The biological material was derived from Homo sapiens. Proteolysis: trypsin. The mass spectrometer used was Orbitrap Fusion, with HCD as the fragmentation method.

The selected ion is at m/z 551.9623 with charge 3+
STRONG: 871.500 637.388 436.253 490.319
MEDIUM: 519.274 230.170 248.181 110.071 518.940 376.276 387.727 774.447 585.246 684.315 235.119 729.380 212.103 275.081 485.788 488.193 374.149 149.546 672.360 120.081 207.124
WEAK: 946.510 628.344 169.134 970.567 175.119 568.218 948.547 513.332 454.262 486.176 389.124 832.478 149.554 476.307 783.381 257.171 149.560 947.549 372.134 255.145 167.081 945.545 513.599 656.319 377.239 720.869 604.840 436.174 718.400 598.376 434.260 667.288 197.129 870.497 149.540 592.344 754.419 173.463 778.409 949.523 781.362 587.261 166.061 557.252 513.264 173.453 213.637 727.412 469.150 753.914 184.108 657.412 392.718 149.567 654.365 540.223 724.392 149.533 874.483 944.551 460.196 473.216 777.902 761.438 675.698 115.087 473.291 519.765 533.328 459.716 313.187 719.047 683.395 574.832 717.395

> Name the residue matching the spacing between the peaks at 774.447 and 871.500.
The peaks are 97.053 apart, matching proline (P) with residue mass 97.053.

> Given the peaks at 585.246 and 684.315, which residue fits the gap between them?
Measured gap 99.069 versus residue mass 99.068: a match to valine (V).

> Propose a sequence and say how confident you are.
VPNC[+57.0215]NVVPHFNK[+229.1629]
Chance of being right: 99%

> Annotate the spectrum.
- 110.071: H immonium
- 120.081: F immonium
- 169.134: a2
- 184.108: int PN-CO
- 197.129: b2
- 207.124: int PH-CO
- 212.103: int PN
- 230.170: tag ion
- 235.119: int PH
- 275.081: int NC[+57.0215]
- 313.187: int NVV
- 372.134: int PNC[+57.0215]
- 374.149: int C[+57.0215]NV
- 376.276: y1
- 387.727: y4++
- 389.124: int NC[+57.0215]N
- 436.253: y5++
- 473.216: int C[+57.0215]NVV
- 473.291: y2-NH3
- 485.788: y6++
- 486.176: int PNC[+57.0215]N
- 488.193: int NC[+57.0215]NV
- 490.319: y2
- 518.940: y11+++
- 519.274: y11+++ 13C
- 557.252: a5
- 568.218: b5-NH3
- 585.246: b5
- 592.344: y8++
- 637.388: y3
- 656.319: a6
- 667.288: b6-NH3
- 672.360: y9++
- 684.315: b6
- 720.869: y10-NH3++
- 729.380: y10++
- 774.447: y4
- 777.902: y11++
- 778.409: y11++ 13C
- 783.381: b7
- 871.500: y5
- 970.567: y6